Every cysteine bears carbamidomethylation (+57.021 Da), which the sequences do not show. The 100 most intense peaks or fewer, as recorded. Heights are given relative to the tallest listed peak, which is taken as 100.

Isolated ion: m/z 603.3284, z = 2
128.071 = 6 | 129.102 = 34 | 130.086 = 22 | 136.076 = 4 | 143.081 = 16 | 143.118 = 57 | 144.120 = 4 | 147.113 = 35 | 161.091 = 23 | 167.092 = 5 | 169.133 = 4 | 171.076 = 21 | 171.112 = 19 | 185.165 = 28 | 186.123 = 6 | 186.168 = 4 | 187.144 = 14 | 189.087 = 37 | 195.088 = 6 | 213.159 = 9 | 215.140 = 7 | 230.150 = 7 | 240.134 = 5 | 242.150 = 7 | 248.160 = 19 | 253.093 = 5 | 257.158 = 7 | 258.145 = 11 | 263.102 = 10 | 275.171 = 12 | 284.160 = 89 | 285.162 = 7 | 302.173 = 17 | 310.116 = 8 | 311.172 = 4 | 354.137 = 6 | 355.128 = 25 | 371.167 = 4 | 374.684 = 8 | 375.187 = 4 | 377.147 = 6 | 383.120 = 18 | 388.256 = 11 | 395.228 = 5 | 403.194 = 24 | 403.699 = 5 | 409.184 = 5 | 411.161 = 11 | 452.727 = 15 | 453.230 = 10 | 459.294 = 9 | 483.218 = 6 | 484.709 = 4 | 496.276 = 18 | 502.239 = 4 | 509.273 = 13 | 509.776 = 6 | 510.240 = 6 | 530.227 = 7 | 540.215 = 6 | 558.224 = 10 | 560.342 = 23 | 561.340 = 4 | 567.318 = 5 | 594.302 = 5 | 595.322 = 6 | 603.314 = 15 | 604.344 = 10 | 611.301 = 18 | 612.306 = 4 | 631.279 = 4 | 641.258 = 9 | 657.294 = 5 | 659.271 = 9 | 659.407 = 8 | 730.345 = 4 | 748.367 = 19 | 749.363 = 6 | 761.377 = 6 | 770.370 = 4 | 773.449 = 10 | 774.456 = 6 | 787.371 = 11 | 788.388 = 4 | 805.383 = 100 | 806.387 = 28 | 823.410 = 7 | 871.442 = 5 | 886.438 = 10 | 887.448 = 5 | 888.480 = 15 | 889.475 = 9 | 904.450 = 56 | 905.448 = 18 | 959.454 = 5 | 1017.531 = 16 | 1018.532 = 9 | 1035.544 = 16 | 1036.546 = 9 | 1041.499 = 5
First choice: AVFDNVTAIQK [very strong, 99%]
Modifications: none
Calculated monoisotopic mass: 1204.6452 Da
Precursor mass error: -2.4 ppm
Cleavages seen: 9 of 10
Measured neutral mass: 1204.642 Da
Residues whose order the peaks leave open: A1-V2
Interpreted peaks: a2 143.118, y1 147.113, y1-H2O 129.102, y5 560.342, y1-NH3 130.086, b2 171.112, y9 1035.544, y9-H2O 1017.531, y8 888.480, y9-H2O(2+) 509.273, y2 275.171, y3 388.256, y2-NH3 258.145, y7 773.449, y9-H2O 13C 1018.532, y4 459.294, y9 13C 1036.546, y8 13C 889.475, y6 659.407, b5-NH3 530.227, y2-H2O 257.158, internal FDN 377.147, y9-H2O(2+) 13C 509.776, y7 13C 774.456, y8-NH3 871.442, b7-NH3 730.345, a2 13C 144.120
Another precursor seems to contribute: STLVGHDTFTK (2+), giving b2 189.087, y2 248.160, b3 302.173, y3 395.228, y4 496.276, b6 595.322, y5 611.301, y6 748.367, y7 805.383, y8 904.450

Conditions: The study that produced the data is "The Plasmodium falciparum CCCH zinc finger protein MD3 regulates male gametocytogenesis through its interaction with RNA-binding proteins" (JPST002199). The digestion used trypsin. Fragmentation type: HCD.